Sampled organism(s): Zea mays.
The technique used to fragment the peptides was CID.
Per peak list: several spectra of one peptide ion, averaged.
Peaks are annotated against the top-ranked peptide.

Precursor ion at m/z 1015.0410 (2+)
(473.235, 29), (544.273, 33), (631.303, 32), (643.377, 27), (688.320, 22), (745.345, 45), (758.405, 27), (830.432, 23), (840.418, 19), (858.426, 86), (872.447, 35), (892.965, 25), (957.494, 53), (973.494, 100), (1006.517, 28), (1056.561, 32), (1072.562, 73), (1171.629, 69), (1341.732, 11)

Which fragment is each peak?
973.49 (y9), 858.43 (b9), 1072.56 (y10), 1171.63 (y11), 957.49 (b10), 745.35 (b8), 872.45 (y8), 544.27 (b5), 1056.56 (b11), 631.30 (b6), 473.24 (b4), 1006.52 (prec-NH3++), 758.41 (y7), 643.38 (y6), 892.97 (y18++), 830.43 (a9), 688.32 (b7), 840.42 (b9-H2O), 1341.73 (y13)

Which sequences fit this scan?
1. MLLDASGGIVVTNDGNAILR 0.99

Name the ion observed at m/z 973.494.
The signal at m/z 973.494 corresponds to y9, namely the last 9 residues (TNDGNAILR), charge 1+.